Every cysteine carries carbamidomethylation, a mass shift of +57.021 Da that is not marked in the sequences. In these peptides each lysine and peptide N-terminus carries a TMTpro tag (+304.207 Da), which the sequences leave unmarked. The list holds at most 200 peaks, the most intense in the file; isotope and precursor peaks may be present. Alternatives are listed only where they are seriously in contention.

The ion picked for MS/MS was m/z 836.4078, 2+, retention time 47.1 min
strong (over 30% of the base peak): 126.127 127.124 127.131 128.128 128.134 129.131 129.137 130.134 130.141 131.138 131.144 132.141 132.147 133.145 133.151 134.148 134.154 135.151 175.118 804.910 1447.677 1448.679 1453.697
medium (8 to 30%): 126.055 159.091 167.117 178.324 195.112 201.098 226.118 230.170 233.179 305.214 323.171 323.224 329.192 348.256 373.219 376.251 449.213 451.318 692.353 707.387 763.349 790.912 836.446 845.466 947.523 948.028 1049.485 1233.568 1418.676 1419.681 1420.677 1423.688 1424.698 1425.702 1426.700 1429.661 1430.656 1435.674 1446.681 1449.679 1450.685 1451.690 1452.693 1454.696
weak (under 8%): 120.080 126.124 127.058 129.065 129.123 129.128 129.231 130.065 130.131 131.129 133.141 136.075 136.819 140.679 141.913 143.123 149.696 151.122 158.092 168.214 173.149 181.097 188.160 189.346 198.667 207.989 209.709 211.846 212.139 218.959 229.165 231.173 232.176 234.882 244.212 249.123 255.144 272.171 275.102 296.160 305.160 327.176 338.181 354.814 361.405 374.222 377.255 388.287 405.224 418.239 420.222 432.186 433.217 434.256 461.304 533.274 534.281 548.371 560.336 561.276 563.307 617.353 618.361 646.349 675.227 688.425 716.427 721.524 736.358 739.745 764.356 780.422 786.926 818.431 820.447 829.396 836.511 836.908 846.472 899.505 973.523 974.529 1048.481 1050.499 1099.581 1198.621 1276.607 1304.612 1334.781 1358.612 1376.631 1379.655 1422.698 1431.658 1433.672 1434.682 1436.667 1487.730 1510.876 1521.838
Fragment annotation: nothing assigned
Assignment: unknown
Precursor neutral mass: 1670.801 Da

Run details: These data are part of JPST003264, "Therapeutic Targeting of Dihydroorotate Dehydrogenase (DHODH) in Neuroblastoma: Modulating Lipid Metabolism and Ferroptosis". Source organism: Homo sapiens. Recorded for this sample: strain: SK-N-BE(2)C; material: cells; medium: DMEM with 10% fetal bovine serum; mixed conditions: Regorafenib vs DMSO vehicle, DHODH shRNA knockdown vs LacZ control; fraction: fraction 7. The digesting enzyme was trypsin. MS2 spectra: HCD, acquired on Orbitrap Fusion Lumos.